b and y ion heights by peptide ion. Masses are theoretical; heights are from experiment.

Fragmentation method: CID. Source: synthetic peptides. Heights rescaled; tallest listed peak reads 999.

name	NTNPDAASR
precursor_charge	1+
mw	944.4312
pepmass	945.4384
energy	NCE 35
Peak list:
(333.188,30) (y3)
(404.225,999) (y4)
(519.252,20) (y5)
(542.221,20) (b5)
(613.258,20) (b6)
(616.305,160) (y6)
(684.295,40) (b7)
(730.348,60) (y7)
(771.327,30) (b8)
(831.396,50) (y8)

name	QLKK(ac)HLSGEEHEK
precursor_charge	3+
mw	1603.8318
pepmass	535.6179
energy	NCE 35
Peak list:
(242.150,20) (b2)
(276.155,130) (y2)
(339.208,30) (b5++)
(364.664,30) (y6++)
(395.750,130) (b6++)
(408.180,80) (y7++)
(413.214,190) (y3)
(439.266,60) (b7++)
(464.722,490) (y8++)
(467.777,20) (b8++)
(533.252,20) (y9++)
(542.257,120) (y4)
(596.820,40) (b10++)
(618.304,250) (y10++)
(665.349,70) (b11++)
(671.299,110) (y5)
(677.409,60) (b5)
(682.352,280) (y11++)
(728.321,380) (y6)
(729.870,350) (b12++)
(738.894,170) (y12++)
(815.353,999) (y7)
(928.437,170) (y8)

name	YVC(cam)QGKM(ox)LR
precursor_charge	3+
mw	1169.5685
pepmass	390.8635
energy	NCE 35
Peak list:
(263.139,80) (b2)
(374.710,10) (y6++)
(423.170,70) (b3)
(454.726,999) (y7++)
(504.260,170) (y8++)

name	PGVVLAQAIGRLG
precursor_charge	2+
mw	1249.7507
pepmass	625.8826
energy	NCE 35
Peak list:
(254.150,40) (b3)
(345.224,50) (y3)
(353.218,50) (b4)
(402.246,150) (y4)
(466.302,100) (b5)
(515.330,100) (y5)
(531.825,999) (b11++)
(537.340,70) (b6)
(548.846,10) (y11++)
(577.356,20) (y12++)
(586.367,100) (y6)
(588.367,300) (b12++)
(665.398,40) (b7)
(714.426,90) (y7)
(736.435,40) (b8)
(785.463,180) (y8)
(849.519,120) (b9)
(898.547,100) (y9)
(906.541,30) (b10)
(997.615,50) (y10)

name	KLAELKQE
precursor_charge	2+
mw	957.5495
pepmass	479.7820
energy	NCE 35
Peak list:
(148.060,73) (y1)
(242.186,218) (b2)
(259.153,363) (y4++)
(276.119,236) (y2)
(313.223,73) (b3)
(404.214,236) (y3)
(406.255,309) (b7++)
(415.735,164) (y7++)
(442.266,272) (b4)
(517.298,345) (y4)
(555.350,291) (b5)
(646.341,109) (y5)
(683.445,999) (b6)
(717.378,854) (y6)
(811.504,73) (b7)
(830.462,690) (y7)

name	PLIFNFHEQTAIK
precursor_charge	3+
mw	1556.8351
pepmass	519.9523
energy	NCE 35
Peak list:
(211.144,100) (b2)
(260.197,10) (y2)
(324.228,20) (b3)
(413.725,30) (y7++)
(435.237,20) (b7++)
(487.259,20) (y8++)
(499.758,20) (b8++)
(544.280,40) (y9++)
(560.340,20) (y5)
(614.311,20) (b10++)
(617.814,280) (y10++)
(649.830,50) (b11++)
(674.356,999) (y11++)
(689.383,60) (y6)
(706.372,10) (b12++)
(730.898,210) (y12++)
(826.442,30) (y7)

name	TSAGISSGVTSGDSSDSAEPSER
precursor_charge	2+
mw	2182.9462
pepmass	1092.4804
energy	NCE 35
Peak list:
(430.230,30) (b5)
(488.246,969) (y4)
(517.262,20) (b6)
(604.294,20) (b7)
(617.289,260) (y5)
(661.315,20) (b8)
(688.326,90) (y6)
(760.384,150) (b9)
(775.358,310) (y7)
(861.431,90) (b10)
(877.869,30) (y18++)
(890.385,110) (y8)
(934.411,40) (y19++)
(948.463,60) (b11)
(962.922,120) (y20++)
(977.417,140) (y9)
(998.440,190) (y21++)
(1005.485,20) (b12)
(1041.957,20) (y22++)
(1064.449,290) (y10)
(1120.512,140) (b13)
(1179.476,110) (y11)
(1207.544,60) (b14)
(1236.497,460) (y12)
(1294.576,30) (b15)
(1323.530,500) (y13)
(1409.603,200) (b16)
(1424.577,999) (y14)
(1496.635,60) (b17)
(1523.646,110) (y15)
(1567.672,140) (b18)
(1580.667,260) (y16)
(1667.699,290) (y17)
(1696.714,939) (b19)
(1754.731,470) (y18)
(1793.767,10) (b20)
(1880.799,20) (b21)

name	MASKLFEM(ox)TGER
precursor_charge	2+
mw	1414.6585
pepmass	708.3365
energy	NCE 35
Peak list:
(290.117,53) (b3)
(361.183,53) (y3)
(369.658,26) (y6++)
(418.212,158) (b4)
(462.231,79) (y4)
(531.296,394) (b5)
(563.782,263) (y9++)
(607.298,579) (y10++)
(609.266,342) (y5)
(642.816,158) (y11++)
(678.364,263) (b6)
(738.309,315) (y6)
(807.407,210) (b7)
(885.377,999) (y7)
(954.442,53) (b8)
(998.461,710) (y8)
(1055.490,26) (b9)
(1126.556,53) (y9)
(1213.588,53) (y10)
(1241.554,79) (b11)